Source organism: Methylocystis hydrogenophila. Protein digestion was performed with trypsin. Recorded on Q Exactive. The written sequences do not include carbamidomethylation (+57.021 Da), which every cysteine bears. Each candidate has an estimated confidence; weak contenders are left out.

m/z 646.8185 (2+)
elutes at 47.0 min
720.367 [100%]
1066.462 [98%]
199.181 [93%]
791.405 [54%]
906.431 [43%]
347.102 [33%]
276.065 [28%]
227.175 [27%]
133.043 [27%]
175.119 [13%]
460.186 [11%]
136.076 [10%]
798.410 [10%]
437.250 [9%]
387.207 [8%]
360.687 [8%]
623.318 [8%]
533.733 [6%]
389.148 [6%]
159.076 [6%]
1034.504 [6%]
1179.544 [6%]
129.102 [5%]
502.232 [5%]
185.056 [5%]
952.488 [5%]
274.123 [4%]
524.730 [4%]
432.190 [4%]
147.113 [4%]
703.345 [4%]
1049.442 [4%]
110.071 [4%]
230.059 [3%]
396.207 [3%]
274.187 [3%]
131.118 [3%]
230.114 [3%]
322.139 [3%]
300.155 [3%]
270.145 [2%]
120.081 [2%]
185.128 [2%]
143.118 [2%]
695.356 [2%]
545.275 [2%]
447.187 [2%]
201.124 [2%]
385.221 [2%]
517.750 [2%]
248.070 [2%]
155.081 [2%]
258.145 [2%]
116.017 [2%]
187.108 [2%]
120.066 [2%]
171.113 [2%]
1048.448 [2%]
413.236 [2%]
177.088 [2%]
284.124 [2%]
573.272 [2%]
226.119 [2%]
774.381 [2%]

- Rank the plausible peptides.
  IICDAPGEYVR [0.99]

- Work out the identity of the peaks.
  175.12 → y1+
274.19 → y2+
437.25 → y3+
623.32 → y5+
720.37 → y6+
360.69 → y6++
791.41 → y7+
396.21 → y7++
906.43 → y8+
1066.46 → y9+
533.73 → y9++
1179.54 → y10+
227.18 → b2+
387.21 → b3+
502.23 → b4+
573.27 → b5+
703.35 → y6-NH3+
774.38 → y7-NH3+
1048.45 → y9-H2O+
1049.44 → y9-NH3+
524.73 → y9-H2O++
199.18 → a2+
545.28 → a5+
155.08 → int. PG
226.12 → int. APG
248.07 → int. CD-CO
274.12 → int. IC
276.07 → int. CD
284.12 → int. DAP
347.10 → int. CDA
389.15 → int. ICD
447.19 → int. PGEY
460.19 → int. ICDA
133.04 → imm. C(cam)
136.08 → imm. Y

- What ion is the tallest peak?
  m/z 720.367 is y6+: the last 6 residues (PGEYVR), charge 1+.

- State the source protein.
  Class I poly(R)-hydroxyalkanoic acid synthase (phaC, A0ABX6EGK6, Methylocystis rosea), residues 669 to 679.

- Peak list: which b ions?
  b2, b3, b4 and b5.

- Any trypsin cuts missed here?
  Count: 0.